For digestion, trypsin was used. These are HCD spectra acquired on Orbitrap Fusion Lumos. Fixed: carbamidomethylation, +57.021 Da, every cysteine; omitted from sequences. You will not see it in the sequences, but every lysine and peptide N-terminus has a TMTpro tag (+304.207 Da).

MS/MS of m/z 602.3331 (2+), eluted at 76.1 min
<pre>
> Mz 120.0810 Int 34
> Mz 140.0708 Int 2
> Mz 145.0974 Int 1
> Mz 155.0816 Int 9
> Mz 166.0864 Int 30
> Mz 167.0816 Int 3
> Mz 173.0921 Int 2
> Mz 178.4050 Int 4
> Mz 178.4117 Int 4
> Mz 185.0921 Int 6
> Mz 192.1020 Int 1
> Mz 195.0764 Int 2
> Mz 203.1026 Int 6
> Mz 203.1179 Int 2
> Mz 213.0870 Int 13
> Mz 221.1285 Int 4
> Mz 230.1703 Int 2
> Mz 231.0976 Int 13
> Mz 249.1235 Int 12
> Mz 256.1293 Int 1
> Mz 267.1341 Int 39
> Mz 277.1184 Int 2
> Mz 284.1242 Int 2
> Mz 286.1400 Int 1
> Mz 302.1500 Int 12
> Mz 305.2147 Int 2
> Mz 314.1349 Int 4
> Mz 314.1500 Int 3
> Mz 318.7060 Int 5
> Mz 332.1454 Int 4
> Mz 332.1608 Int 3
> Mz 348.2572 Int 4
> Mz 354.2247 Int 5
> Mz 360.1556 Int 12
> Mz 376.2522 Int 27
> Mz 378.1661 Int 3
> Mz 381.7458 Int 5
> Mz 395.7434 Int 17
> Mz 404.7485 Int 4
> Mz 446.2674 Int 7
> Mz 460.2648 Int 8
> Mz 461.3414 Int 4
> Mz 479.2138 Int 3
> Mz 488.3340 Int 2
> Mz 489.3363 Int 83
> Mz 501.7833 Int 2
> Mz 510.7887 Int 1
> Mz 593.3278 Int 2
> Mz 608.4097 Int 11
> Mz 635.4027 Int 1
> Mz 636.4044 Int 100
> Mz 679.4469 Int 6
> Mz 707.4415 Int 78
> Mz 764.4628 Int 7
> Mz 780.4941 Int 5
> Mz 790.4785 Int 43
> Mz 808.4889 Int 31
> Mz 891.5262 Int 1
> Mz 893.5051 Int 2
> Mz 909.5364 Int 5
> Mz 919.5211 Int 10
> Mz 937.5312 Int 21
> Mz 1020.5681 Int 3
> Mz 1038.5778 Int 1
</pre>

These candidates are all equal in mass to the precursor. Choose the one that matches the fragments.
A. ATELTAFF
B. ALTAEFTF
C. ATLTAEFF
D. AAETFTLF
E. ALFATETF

Candidate E. Series b and y, matched ions: 4 for A, 7 for B, 4 for C, 3 for D and 9 for E.

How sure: confident
Fragment ions: [(120.0810, "Imm-F"), (145.0974, "internal AT-CO"), (155.0816, "internal AT-H2O"), (166.0864, "y1"), (173.0921, "internal AT"), (203.1026, "internal TE-CO"), (213.0870, "internal TE-H2O"), (231.0976, "internal TE"), (249.1235, "y2-H2O"), (267.1341, "y2"), (305.2147, "tag ion"), (314.1349, "internal TET-H2O"), (332.1454, "internal TET"), (348.2572, "a1"), (376.2522, "b1"), (378.1661, "y3-H2O"), (461.3414, "a2"), (479.2138, "y4-H2O"), (489.3363, "b2"), (593.3278, "parent-H2O^2"), (608.4097, "a3"), (636.4044, "b3"), (679.4469, "a4"), (707.4415, "b4"), (780.4941, "a5"), (790.4785, "b5-H2O"), (808.4889, "b5"), (909.5364, "a6"), (919.5211, "b6-H2O"), (937.5312, "b6"), (1020.5681, "b7-H2O"), (1038.5778, "b7")]